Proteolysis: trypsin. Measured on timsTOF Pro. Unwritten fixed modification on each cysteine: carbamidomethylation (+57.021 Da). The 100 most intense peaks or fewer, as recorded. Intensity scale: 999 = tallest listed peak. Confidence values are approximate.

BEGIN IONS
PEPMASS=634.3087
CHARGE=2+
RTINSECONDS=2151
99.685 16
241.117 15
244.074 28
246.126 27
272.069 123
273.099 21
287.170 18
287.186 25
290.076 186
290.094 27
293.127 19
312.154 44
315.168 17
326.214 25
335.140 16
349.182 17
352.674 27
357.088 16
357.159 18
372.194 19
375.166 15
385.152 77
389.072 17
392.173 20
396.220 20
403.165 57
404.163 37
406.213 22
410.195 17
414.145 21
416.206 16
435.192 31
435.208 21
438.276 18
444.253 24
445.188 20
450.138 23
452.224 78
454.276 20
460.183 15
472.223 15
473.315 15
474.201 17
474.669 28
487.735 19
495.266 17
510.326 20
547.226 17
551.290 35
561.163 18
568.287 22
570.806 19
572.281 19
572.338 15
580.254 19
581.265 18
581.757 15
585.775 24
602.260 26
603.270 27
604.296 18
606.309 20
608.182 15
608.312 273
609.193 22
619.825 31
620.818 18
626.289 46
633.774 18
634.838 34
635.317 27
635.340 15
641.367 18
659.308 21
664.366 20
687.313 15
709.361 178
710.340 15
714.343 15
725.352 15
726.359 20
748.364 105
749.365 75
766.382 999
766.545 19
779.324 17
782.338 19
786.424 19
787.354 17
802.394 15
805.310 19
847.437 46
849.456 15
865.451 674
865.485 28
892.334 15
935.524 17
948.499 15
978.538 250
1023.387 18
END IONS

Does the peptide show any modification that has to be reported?
Nope.

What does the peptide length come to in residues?
11 residues.

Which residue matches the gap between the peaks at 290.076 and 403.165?
The step is 113.089; leucine or isoleucine (L/I) has residue mass 113.084 and matches it.

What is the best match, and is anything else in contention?
ECIVGTGVNYR
Probability: 99%
Competing matches: -

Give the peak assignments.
{"452.224": "y3", "551.290": "y4", "608.312": "y5", "709.361": "y6", "766.382": "y7", "865.451": "y8", "978.538": "y9", "290.076": "b2", "403.165": "b3", "435.192": "y3-NH3", "748.364": "y7-H2O", "847.437": "y8-H2O", "272.069": "b2-H2O", "385.152": "b3-H2O", "375.166": "a3", "315.168": "int VGTG", "749.365": "y7-H2O isotope"}